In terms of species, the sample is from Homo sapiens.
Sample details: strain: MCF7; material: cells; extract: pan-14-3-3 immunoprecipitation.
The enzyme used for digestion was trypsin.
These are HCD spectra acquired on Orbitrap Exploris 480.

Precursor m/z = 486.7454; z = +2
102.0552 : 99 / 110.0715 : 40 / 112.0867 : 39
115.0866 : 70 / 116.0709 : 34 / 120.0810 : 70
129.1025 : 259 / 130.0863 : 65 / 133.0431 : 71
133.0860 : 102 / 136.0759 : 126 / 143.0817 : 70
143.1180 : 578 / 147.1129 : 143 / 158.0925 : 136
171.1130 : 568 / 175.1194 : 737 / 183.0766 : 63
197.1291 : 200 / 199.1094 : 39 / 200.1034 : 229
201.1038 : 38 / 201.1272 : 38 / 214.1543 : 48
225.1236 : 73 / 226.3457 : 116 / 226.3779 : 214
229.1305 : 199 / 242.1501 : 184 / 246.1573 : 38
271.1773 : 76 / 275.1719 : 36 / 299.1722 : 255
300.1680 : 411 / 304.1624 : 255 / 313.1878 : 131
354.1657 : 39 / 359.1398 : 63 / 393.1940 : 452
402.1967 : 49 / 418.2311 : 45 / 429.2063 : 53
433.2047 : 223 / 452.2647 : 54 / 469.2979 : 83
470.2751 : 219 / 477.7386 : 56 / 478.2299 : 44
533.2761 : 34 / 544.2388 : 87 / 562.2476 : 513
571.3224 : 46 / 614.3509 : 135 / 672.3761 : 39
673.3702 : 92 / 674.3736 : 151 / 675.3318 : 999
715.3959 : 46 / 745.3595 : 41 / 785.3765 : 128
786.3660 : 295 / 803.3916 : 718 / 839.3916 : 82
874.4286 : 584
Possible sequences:
1) C[Carbamidomethyl]PTPEIQK | 0.90
Molecular formula: C41H69N11O14S; Precursor error: +1.7 ppm; Share of listed intensity explained: 9%; Bond coverage: 4 of 7; Protein match: Ubiquitin carboxyl-terminal hydrolase 8 (USP8, P40818); Observed mass: 971.476 Da; Residues whose order the peaks leave open: C1-P2, P4-I6
Ion assignments: {"102.06": "E immonium", "129.10": "y1-H2O", "130.09": "y1-NH3", "133.04": "a1", "147.11": "y1", "275.17": "y2", "359.14": "b3", "477.74": "parent-H2O++", "478.23": "parent-NH3++", "614.35": "y5", "715.40": "y6"}
Apparently also in the isolation window: VAQLEEER/2 at m/z 487.25, with b2 171.11, y1 175.12, b3 299.17, y2 304.16, y3 433.20, y4 562.25, y5 675.33, y6 803.39, y7 874.43